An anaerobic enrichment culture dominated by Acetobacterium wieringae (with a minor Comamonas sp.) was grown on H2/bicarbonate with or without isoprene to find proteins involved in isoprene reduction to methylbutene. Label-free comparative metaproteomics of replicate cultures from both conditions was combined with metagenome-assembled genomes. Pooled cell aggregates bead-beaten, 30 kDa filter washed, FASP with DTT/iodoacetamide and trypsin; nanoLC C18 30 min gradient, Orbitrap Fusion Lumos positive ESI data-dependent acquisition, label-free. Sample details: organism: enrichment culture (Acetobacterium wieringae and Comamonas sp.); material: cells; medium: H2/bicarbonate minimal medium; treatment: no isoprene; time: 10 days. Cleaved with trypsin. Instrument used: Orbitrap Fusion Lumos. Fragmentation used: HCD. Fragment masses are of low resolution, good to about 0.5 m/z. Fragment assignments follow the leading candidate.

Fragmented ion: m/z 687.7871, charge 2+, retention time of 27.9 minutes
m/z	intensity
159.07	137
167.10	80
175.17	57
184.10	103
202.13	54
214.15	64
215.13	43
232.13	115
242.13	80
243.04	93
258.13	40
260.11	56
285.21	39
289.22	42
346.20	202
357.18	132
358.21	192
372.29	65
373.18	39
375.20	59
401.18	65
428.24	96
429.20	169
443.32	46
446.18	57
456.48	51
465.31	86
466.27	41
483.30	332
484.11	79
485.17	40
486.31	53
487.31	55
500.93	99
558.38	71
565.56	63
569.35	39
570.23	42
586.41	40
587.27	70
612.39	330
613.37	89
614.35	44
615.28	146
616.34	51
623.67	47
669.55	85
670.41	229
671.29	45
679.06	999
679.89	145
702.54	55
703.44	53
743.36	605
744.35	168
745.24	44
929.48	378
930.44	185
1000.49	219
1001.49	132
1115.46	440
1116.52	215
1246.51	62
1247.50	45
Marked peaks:
175.17  y1
289.22  y3
346.20  y4
483.30  y5
612.39  y6
743.36  y7
372.29  y7^2+
929.48  y8
1000.49  y9
500.93  y9^2+
1115.46  y10
558.38  y10^2+
1246.51  y11
260.11  b2
375.20  b3
446.18  b4
214.15  y2-H2O
242.13  b2-H2O
243.04  b2-NH3
357.18  b3-H2O
358.21  b3-NH3
428.24  b4-H2O
429.20  b4-NH3
615.28  b5-NH3
232.13  y2 or a2
465.31  y5-H2O or y8^2+
679.06  p-H2O^2+
159.07  imm(W)
484.11  y5 13C
613.37  y6 13C
616.34  b5-NH3 13C
744.35  y7 13C
930.44  y8 13C
1001.49  y9 13C
1116.52  y10 13C
1247.50  y11 13C
Matches:
  QMDAWMEHGGGR, 99%
Molecular formula: C56H83N19O18S2
Calculated mass: 1373.5605 Da
Matched intensity: 78%
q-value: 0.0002
Observed mass: 1373.560 Da
Order not fixed by the main ion series: none